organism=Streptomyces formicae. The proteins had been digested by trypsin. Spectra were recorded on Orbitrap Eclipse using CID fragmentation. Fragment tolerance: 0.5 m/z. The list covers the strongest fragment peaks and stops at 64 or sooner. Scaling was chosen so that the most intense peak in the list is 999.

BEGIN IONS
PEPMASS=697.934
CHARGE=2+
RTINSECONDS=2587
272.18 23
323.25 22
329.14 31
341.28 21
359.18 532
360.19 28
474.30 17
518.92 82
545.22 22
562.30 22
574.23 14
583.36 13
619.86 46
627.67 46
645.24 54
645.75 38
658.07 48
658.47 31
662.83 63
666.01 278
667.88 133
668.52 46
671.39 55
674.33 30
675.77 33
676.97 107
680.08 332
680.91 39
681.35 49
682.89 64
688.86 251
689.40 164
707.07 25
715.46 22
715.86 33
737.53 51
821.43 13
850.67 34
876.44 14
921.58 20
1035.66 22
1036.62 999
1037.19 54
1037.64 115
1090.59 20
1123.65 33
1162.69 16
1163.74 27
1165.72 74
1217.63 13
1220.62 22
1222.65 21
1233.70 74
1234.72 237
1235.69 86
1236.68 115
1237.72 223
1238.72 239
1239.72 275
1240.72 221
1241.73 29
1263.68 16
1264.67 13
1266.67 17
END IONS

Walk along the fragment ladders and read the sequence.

The precursor's neutral mass is 1393.853 Da, given m/z 697.934 and charge 2+.

y ions: C-terminus first, starting mass water plus a proton (19.018):
y2 272.18: +253.16 = a mass that would fit P + R
y3 359.18: +87.00 = S
y 545.22: +186.04 = a mass that would fit W, or A + D, or E + G, or S + V
y 658.47: +113.25 = L/I
Subtracting the last y ion from MH+: 736.39 = K(+304.21) with the terminal +304.21

b series, N-terminal end first, starting from the mass of a proton (1.007):
b1 737.53: +736.52 = K(+304.21) with the terminal +304.21
b2 850.67: +113.14 = L/I
b3 921.58: +70.91 = A
b4 1036.62: +115.04 = D
b5 1123.65: +87.03 = S
b6 1220.62: +96.97 = P
Taking water and the last b ion from MH+ leaves 156.23 = R

We match the spectrum to (tmtpro)-K(tmtpro)LADSPR, calculated mass 1393.854 Da. The masses do not tell L from I, so that choice is not read from the ladders.

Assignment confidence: 0.99
Annotated peaks: {"y2": 272.18, "y3-H2O": 341.28, "y3": 359.18, "y3 isotope": 360.19, "b4^2": 518.92, "y5": 545.22, "y6": 658.47, "precursor-H2O^2": 688.86, "b1": 737.53, "b2": 850.67, "b3": 921.58, "b4": 1036.62, "b5": 1123.65, "b6": 1220.62}